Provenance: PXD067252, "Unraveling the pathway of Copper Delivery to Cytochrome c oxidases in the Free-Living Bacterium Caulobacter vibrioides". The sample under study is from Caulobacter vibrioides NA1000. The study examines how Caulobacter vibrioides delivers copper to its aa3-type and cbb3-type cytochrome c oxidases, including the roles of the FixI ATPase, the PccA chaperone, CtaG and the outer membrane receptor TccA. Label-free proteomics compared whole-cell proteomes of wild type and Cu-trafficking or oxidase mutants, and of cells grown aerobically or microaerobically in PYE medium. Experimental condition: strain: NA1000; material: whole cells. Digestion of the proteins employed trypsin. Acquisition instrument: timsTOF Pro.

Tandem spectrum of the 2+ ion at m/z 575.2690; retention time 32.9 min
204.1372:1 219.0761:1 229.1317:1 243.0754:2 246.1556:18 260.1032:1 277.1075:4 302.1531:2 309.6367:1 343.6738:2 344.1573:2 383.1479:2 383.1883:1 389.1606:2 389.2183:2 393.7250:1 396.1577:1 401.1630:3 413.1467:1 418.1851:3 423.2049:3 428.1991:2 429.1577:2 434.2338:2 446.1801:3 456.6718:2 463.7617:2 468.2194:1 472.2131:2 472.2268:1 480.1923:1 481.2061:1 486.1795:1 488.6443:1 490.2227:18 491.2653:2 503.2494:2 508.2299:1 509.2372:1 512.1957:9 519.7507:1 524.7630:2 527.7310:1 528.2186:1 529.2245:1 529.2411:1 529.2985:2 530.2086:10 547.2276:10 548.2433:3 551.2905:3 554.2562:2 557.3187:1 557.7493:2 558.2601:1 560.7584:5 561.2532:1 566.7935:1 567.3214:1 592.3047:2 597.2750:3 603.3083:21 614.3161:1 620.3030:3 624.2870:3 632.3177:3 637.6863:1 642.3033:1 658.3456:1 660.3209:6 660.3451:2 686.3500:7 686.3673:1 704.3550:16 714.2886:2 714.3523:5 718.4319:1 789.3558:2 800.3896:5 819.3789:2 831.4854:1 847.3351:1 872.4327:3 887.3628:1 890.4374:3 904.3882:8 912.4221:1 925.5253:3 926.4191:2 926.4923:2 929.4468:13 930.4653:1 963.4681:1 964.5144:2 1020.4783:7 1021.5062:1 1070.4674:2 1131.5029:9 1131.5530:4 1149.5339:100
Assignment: no confident match